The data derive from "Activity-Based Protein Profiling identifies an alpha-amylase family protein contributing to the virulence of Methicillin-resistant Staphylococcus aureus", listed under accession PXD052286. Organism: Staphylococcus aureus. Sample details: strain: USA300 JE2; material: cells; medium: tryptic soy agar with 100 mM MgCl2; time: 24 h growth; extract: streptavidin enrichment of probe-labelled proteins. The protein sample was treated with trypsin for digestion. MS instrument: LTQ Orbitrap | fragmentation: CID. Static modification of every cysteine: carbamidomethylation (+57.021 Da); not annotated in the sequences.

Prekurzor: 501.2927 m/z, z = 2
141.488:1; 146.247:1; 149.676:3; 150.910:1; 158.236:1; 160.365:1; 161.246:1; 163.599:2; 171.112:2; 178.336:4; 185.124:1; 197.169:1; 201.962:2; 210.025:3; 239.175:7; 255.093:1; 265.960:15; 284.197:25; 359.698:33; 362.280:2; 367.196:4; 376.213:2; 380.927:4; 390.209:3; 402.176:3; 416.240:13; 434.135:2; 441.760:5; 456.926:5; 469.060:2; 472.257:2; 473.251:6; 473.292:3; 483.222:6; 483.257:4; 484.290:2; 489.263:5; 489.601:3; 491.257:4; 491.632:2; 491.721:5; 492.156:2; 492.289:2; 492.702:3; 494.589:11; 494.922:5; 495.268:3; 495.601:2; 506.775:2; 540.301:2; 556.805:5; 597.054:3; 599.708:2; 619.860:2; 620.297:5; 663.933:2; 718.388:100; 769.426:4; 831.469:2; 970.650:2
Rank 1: GLIVFHTSK (confidence 80%)
Precursor neutral mass: 1000.571 Da
Labelled peaks: b2 (171.112), b3 (284.197), y6++ (359.698), y7++ (416.240), prec-H2O++ (492.289), y6 (718.388), y7 (831.469)